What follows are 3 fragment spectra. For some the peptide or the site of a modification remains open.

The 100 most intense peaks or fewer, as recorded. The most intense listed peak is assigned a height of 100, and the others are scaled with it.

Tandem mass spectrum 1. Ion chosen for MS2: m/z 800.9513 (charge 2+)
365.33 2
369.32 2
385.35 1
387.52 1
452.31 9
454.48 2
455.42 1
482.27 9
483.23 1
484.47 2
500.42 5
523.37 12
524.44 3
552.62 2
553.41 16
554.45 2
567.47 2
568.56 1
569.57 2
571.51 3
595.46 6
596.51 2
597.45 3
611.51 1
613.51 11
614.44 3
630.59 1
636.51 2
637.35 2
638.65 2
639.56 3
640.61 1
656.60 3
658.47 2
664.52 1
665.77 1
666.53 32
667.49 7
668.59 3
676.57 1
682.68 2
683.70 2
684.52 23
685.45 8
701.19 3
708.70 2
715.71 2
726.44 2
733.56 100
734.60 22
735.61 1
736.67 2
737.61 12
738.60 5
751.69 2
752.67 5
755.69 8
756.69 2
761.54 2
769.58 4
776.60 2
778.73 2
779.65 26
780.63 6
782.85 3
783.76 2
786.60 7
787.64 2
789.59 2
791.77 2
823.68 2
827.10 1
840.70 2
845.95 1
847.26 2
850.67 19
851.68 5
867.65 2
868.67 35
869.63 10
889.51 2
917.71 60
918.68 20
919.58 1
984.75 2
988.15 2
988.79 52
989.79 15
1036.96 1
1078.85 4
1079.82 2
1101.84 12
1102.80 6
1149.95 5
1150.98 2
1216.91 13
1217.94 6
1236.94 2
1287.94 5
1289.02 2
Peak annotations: 365.33 (y2), 452.31 (y3), 523.37 (y4), 636.51 (y5), 733.56 (y6), 917.71 (y8), 988.79 (y9), 1101.84 (y10), 1216.91 (y11), 1287.94 (y12), 701.19 (y13^2), 500.42 (b5), 613.51 (b6), 684.52 (b7), 868.67 (b9), 1078.85 (b11), 1149.95 (b12), 786.60 (y7-H2O), 482.27 (b5-H2O), 595.46 (b6-H2O), 666.53 (b7-H2O), 779.65 (b8-H2O), 850.67 (b9-H2O), 656.60 (a7), 483.23 (b5-H2O iso1), 524.44 (y4 iso1), 596.51 (b6-H2O iso1), 614.44 (b6 iso1), 667.49 (b7-H2O iso1), 685.45 (b7 iso1), 734.60 (y6 iso1), 780.63 (b8-H2O iso1), 851.68 (b9-H2O iso1), 869.63 (b9 iso1), 918.68 (y8 iso1), 989.79 (y9 iso1), 1079.82 (b11 iso1), 1102.80 (y10 iso1), 1150.98 (b12 iso1), 1217.94 (y11 iso1), 1289.02 (y12 iso1)
Proposed peptides:
- LSLADLALAPIASW(diox)K [strong]
Modifications: dioxidation on W14 | Explained intensity: 79% | Cleavages seen: 11 of 14 | Residues whose order the peaks leave open: L1-S2, L8-A9, W14-K15

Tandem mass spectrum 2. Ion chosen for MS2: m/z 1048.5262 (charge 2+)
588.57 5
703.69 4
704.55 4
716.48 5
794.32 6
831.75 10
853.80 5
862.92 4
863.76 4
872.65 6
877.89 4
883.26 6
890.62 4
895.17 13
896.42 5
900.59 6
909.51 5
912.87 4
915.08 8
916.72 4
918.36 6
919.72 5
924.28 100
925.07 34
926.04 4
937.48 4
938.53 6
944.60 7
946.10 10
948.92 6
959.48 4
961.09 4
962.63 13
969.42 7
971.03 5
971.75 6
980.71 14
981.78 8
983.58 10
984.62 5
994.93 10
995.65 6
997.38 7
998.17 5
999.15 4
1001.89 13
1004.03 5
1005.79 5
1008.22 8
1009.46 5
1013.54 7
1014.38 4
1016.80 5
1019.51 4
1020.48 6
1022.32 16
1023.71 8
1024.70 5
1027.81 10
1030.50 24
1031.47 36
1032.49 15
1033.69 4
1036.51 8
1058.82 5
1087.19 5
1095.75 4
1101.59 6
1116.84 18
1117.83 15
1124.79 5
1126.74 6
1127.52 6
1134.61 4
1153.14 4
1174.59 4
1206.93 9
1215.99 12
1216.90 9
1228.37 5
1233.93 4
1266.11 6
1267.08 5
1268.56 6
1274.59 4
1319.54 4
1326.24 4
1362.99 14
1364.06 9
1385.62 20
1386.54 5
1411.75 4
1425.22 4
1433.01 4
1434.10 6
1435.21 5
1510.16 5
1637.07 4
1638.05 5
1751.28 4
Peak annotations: 588.57 (y6), 703.69 (y7), 831.75 (y8), 1001.89 (y10), 1116.84 (y11), 1215.99 (y12), 1362.99 (y13), 1434.10 (y14), 980.71 (b10), 1095.75 (b11), 1637.07 (b17), 962.63 (b10-H2O), 1124.79 (a12), 981.78 (b10 iso1), 1117.83 (y11 iso1), 1216.90 (y12 iso1), 1364.06 (y13 iso1), 1435.21 (y14 iso1), 1638.05 (b17 iso1)
Proposed peptides:
- ASAATW(kyn)AAFVDGLQDGALATR [moderate]

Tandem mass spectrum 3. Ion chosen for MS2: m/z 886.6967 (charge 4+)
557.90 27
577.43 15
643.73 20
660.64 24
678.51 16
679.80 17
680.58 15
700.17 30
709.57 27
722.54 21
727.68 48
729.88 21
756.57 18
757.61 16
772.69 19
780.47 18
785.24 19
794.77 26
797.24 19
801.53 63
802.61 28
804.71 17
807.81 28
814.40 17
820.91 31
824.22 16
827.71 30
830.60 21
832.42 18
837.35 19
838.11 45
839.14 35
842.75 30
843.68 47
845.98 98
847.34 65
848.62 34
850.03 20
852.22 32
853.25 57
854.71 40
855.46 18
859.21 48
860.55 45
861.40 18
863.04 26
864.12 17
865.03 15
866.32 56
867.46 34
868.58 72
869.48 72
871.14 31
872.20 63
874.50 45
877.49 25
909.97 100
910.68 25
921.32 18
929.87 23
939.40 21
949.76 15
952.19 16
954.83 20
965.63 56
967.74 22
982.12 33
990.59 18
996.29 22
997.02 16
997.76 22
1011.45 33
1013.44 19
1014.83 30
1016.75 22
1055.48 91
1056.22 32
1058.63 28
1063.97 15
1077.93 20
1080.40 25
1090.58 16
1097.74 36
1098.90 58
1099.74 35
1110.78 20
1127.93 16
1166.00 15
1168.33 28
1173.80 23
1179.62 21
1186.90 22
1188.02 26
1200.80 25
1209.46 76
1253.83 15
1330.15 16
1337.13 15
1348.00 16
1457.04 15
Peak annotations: none
Proposed peptides: unknown

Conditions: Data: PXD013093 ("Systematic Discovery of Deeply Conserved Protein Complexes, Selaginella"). In terms of species, the sample is from Selaginella moellendorffii. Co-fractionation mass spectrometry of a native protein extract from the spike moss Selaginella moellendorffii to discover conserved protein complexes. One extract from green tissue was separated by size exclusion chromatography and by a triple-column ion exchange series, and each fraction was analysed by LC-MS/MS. The protease here was trypsin. The instrument was Orbitrap Fusion Lumos. Fragment m/z values are accurate only to about 0.5.